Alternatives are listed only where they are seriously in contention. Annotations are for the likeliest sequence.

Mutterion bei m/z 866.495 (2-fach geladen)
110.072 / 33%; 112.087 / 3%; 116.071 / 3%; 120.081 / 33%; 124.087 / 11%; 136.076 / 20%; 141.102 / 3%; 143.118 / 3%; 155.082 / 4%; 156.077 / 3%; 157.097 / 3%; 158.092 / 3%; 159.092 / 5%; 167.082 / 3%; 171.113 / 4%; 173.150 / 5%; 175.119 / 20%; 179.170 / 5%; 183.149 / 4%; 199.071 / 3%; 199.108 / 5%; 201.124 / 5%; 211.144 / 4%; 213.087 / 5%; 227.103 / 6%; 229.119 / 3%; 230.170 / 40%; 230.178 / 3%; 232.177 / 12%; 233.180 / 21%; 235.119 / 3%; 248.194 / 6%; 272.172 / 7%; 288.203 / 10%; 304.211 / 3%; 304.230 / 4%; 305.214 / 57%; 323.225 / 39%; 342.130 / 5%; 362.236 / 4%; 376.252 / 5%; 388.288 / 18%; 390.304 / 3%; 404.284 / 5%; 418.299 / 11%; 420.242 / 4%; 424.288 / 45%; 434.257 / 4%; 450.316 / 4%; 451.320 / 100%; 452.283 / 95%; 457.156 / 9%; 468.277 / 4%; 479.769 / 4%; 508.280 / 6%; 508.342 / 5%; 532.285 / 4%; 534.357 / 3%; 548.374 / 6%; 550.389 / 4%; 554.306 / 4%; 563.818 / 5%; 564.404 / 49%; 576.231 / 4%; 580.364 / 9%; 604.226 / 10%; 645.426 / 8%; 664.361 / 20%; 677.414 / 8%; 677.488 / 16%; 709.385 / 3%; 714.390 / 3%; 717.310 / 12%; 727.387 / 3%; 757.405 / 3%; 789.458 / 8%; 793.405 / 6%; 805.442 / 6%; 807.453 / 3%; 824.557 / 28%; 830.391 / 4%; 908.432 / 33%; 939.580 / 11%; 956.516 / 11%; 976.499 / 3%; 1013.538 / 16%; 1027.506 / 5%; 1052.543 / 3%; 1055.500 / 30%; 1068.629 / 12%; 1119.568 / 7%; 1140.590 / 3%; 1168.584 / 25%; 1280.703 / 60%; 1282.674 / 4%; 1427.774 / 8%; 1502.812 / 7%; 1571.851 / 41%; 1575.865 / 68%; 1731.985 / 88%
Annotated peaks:
120.081  imm. F
213.087  internal PD
305.214  whole tag
342.130  internal PDE
424.288  a1
451.320  y1
452.283  b1
457.156  internal PDEN(deam)
564.404  y2
604.226  internal PDEN(deam)F
664.361  b3
677.488  y3
717.310  internal PDEN(deam)FI
793.405  b4
824.557  y4
908.432  b5
939.580  y5
1027.506  a6
1055.500  b6
1068.629  y6
1140.590  a7
1168.584  b7
1280.703  y8
1731.985  precursor
Proposed peptide: (tmtpro)-FPDEN(deam)FILK(tmtpro) - 0.99
PTMs: a TMTpro tag on the N-terminus, deamidation on N5 and a TMTpro tag on K9
Theoretical neutral mass: 1730.9740 Da
Intensity explained: 54%
Cleavages seen: 7 of 8
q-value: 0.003
Precursor neutral mass: 1730.975 Da
Residues the ladder does not order: P2-D3

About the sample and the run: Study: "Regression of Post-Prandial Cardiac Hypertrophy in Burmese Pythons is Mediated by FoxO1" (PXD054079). This sample is of Python bivittatus origin. Conditions of this sample: material: heart ventricle tissue; mixed: pooled feeding timepoints (TMT multiplex). Digestion enzyme: trypsin. What were the spectra measured on? Q Exactive HF-X. These are deconvoluted peaks, so an ion of higher charge, the precursor included, can appear at its 1+ m/z.